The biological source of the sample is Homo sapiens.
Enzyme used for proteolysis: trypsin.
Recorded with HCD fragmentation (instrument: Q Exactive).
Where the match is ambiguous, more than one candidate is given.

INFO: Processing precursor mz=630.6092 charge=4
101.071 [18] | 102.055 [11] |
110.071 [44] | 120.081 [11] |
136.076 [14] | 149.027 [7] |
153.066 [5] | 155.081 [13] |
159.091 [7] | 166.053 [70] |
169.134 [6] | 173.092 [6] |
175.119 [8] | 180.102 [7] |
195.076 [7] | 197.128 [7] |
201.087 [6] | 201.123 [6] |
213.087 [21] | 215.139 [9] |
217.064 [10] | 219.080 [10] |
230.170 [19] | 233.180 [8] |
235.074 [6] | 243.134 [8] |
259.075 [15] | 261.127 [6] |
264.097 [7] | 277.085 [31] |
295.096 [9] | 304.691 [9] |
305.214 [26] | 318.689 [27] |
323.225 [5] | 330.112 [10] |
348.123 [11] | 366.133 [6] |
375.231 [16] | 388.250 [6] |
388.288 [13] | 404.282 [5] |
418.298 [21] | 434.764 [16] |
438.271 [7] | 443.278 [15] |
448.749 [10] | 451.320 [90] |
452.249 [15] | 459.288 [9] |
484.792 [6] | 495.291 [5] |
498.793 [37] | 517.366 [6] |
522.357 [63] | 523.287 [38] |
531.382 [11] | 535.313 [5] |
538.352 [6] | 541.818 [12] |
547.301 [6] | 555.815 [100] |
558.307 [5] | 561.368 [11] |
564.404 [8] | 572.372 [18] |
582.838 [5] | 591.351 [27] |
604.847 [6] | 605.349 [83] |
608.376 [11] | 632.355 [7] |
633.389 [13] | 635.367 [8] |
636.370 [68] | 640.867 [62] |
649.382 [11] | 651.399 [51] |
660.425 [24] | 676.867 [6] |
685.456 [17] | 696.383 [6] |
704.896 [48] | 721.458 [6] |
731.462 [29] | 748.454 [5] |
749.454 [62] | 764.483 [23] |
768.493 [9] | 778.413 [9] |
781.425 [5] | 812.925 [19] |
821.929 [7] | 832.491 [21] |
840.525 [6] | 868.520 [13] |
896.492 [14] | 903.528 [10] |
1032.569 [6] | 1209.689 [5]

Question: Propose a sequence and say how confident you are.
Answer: (tmtpro)-ILEAHQNVAQM(ox)SLIEAK(tmtpro)
Chance of being right: 99%
Lower-ranked matches: none

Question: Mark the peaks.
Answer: 101.071 imm(Q); 102.055 imm(E); 110.071 imm(H); 173.092 EA-CO internal; 201.087 EA internal; 201.123 SL internal; 215.139 LE-CO internal; 217.064 M(ox)S-H2O internal; 235.074 M(ox)S internal; 243.134 LE internal; 305.214 cleaved tag; 418.298 b1; 434.764 b5²⁺; 451.320 y1; 498.793 b6²⁺; 522.357 y2; 531.382 b2; 547.301 b7-NH3²⁺; 555.815 b7²⁺; 605.349 b8²⁺; 632.355 b9-NH3²⁺; 633.389 y3-H2O; 640.867 b9²⁺; 651.399 y3; 660.425 b3; 696.383 b10-NH3²⁺; 704.896 b10²⁺; 731.462 b4; 764.483 y4; 778.413 b11²⁺; 812.925 b12-H2O²⁺; 821.929 b12²⁺; 840.525 a5; 868.520 b5; 1209.689 b8